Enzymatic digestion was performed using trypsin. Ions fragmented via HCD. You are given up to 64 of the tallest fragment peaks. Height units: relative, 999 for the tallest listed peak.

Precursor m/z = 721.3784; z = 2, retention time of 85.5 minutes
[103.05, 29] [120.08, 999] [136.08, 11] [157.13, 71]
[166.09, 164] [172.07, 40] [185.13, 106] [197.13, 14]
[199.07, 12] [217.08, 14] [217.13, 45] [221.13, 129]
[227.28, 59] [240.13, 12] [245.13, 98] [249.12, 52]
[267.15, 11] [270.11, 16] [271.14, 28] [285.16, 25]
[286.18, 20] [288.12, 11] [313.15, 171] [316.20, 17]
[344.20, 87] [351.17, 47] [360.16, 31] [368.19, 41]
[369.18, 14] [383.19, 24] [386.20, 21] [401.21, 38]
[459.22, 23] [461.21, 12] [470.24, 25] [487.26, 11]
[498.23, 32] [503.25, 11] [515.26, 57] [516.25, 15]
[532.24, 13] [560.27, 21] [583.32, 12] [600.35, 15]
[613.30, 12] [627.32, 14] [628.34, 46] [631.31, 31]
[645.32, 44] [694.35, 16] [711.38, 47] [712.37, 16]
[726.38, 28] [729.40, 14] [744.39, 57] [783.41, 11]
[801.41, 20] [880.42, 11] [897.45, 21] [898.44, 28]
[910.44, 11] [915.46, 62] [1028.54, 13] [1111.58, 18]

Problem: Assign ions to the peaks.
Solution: 120.08: immonium F, 313.15: y2, 166.09: y1, 221.13: int TF-28, 185.13: b2, 245.13: int PF, 344.20: int PFV, 157.13: a2, 915.46: b9, 744.39: b7, 515.26: int PFVGN, 249.12: int TF, 628.34: int PFVGNL, 217.13: int PF-28, 645.32: b6, 172.07: int GN, 401.21: b4, 360.16: int DPF, 726.38: b7-18, 271.14: int VGN, 898.44: b9-17, 285.16: int GNL, 383.19: b4-18, 459.22: int DPFV, 386.20: int GNLT, 897.45: b9-18, 286.18: b3, 801.41: b8, 1111.58: b11-18, 712.37: precursor-18^2, 270.11: int ATD-18, 217.08: int TD, 627.32: b6-18, 1028.54: b10, 199.07: int TD-18, 461.21: int TDPF, 288.12: int ATD, 783.41: b8-18

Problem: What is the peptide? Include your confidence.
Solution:
1) IATDPFVGNLTFF 90%

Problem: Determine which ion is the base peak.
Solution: m/z 120.08 is assigned as immonium F, that is, the immonium ion of phenylalanine.